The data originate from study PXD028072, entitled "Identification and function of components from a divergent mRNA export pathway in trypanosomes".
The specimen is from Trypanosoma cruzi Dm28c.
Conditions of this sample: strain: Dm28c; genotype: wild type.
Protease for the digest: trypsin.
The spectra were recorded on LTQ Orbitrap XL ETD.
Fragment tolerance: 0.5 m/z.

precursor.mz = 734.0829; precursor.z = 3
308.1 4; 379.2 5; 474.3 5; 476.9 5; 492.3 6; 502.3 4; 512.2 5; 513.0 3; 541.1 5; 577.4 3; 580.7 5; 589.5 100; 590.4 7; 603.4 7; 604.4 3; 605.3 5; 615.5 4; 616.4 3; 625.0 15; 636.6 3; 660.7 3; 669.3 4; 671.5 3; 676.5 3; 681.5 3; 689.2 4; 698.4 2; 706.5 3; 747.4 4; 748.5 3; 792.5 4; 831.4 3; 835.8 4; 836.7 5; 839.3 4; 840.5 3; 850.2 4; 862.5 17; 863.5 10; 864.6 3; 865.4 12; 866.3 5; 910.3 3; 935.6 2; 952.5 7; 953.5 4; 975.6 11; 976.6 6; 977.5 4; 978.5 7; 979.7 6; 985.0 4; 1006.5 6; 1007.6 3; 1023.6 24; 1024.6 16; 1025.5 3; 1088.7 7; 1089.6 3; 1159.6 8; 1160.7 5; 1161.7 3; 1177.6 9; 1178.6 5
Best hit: AQIENLGLLAPPPATVIPETR
Confidence in the match: 90%
Alternative assignments: none close
Mods: none | Elemental formula: C99H166N26O30 | Calculated monoisotopic mass: 2199.2263 Da | Precursor mass error: +0.3 ppm | Intensity explained: 47% | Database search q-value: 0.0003 | From protein: NAA35-like TPR repeats domain-containing protein (TCDM_09229, V5D6H5) | Residues: 515-535 | Protein's organism: Trypanosoma cruzi | Observed mass: 2199.227 Da
Ion assignments: 502.3 y4, 589.5 y11(2+), 615.5 y5, 625.0 y12(2+), 669.3 b6, 681.5 y13(2+), 839.3 b8, 952.5 b9, 953.5 b9+i, 1023.6 b10, 1024.6 b10+i, 1159.6 y11-H2O, 1160.7 y11-H2O+i, 1177.6 y11, 1178.6 y11+i